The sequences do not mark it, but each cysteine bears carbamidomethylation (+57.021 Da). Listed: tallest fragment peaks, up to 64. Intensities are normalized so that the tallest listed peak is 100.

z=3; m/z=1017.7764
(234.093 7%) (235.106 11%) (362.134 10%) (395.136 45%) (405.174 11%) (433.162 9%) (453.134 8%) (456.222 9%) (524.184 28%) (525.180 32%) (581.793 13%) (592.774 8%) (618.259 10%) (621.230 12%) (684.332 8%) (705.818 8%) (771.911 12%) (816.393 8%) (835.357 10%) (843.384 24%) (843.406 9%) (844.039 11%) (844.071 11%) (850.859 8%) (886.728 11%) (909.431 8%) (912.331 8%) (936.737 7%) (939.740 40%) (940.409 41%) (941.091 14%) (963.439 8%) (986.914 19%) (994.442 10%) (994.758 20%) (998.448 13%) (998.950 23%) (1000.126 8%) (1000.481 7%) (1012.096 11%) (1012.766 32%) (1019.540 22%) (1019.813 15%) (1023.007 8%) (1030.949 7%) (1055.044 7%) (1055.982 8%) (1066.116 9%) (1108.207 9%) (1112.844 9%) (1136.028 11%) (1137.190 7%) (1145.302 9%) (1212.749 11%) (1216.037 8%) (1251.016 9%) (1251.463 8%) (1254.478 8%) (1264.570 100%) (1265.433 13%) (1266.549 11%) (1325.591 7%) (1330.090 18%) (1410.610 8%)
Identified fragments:
| m/z | ion |
|---|---|
| 235.106 | b2 |
| 395.136 | b3 |
| 524.184 | b4 |
| 621.230 | b5 |
| 939.740 | y22^3 |
| 1012.096 | precursor-NH3^3 |
| 1136.028 | y18^2 |
| 1216.037 | y19^2 |
| 1254.478 | b10-H2O |
| 1264.570 | y20^2 |
Best hit: AYCEPCYINTLEQCNVCSKPIM[Oxidation]ER
Reliability: 0.60
Alternatives: something else 0.40
Neutral mass: 3050.307 Da

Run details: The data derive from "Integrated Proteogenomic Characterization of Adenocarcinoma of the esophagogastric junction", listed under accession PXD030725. The sample originates from Homo sapiens. Digestion protease: trypsin. The data come from autoflex.